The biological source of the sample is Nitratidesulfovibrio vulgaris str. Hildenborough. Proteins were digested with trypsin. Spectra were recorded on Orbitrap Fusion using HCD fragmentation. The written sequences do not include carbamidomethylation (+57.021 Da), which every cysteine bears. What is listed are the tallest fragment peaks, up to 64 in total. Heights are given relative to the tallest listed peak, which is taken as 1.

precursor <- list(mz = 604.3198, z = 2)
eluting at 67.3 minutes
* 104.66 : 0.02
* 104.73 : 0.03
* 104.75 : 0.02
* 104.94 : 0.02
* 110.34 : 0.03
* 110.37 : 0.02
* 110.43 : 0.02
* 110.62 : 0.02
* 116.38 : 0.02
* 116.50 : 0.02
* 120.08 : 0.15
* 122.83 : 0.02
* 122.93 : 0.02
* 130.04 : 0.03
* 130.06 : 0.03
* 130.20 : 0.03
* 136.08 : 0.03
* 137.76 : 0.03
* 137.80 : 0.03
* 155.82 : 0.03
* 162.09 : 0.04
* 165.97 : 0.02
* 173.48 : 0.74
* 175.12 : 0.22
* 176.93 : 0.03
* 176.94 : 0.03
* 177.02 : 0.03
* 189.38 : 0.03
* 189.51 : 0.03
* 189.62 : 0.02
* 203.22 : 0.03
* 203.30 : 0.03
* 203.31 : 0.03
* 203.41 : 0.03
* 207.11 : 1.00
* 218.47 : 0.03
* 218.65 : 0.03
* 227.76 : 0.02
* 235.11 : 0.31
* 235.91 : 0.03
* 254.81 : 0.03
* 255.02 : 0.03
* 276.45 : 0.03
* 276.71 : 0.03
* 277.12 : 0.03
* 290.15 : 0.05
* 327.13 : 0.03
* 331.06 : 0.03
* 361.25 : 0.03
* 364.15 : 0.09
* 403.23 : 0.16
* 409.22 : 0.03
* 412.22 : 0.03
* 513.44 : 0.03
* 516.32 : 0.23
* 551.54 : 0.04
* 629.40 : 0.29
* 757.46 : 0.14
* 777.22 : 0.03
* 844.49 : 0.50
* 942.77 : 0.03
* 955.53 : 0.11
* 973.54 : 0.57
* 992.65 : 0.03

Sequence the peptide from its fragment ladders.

The neutral mass calculated from the precursor m/z 604.3198 and charge 2+ is 1206.625 Da.

Here is the y series, read from the C-terminus and starting from water plus a proton (19.018):
y1 175.12: +156.10 = R
y2 290.15: +115.03 = D
y3 403.23: +113.08 = L/I
y4 516.32: +113.09 = L/I
y5 629.40: +113.08 = L/I
y6 757.46: +128.06 = Q
y7 844.49: +87.03 = S
y8 973.54: +129.05 = E
Final y -> MH+: 234.09 = a gap, perhaps A + Y, or F + S, or H + P

Here is the b series, read from the N-terminus and starting from a proton (1.007):
b2 235.11: +234.10 = a gap, perhaps A + Y, or F + S, or H + P
b3 364.15: +129.04 = E

Result: [gap 234.10]ESQLLLDR, incomplete where a mass is shown. I and L are not distinguished.

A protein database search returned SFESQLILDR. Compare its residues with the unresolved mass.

Gap 234.10 -> SF (234.100)
Its calculated mass is 1206.624 Da, and the precursor gives 1206.625.

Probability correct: 99%
Matched peaks: 120.08 is Imm-F, 175.12 is y1, 207.11 is a2, 235.11 is b2, 277.12 is int(FE), 290.15 is y2, 364.15 is b3, 403.23 is y3, 516.32 is y4, 629.40 is y5, 757.46 is y6, 844.49 is y7, 955.53 is y8-H2O, 973.54 is y8